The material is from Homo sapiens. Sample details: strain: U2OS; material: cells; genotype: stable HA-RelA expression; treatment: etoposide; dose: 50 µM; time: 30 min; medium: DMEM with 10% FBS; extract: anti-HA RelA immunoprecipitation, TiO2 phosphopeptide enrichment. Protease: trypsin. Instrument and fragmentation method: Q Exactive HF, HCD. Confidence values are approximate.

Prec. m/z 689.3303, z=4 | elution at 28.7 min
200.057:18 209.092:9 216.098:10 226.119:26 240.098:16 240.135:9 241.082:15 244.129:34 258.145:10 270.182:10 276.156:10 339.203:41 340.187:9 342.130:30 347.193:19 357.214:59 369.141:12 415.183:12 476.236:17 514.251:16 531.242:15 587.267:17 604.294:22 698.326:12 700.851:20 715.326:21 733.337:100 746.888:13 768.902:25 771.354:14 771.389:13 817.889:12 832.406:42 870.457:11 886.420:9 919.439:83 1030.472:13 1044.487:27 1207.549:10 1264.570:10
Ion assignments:
216.098,SQ internal
226.119,b_2-H2O
244.129,b_2
258.145,y_2-H2O
276.156,y_2
339.203,b_3-H2O
340.187,b_3-NH3
347.193,y_3
357.214,b_3
415.183,PSTE internal
476.236,y_4
514.251,PSTEV internal
587.267,y_5-NH3
604.294,y_5
700.851,b_13++
715.326,y_6-H2O
733.337,y_6
771.389,b_7
832.406,y_7
870.457,b_8
919.439,y_8
1030.472,y_9-NH3
Proposed peptides:
1. DKLPSTEVKEDSAYGSQSVEQEAEK | confident
PTMs: none | Chemical formula: C115H184N30O48 | Precursor error: +1.5 ppm | Share of listed intensity explained: 69% | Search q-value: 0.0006 | Taxon: Homo sapiens | Precursor neutral mass: 2753.292 Da | Order not shown by the fragments: D1-K2, P4-E7, K9-A13, Y14-Q17, E24-K25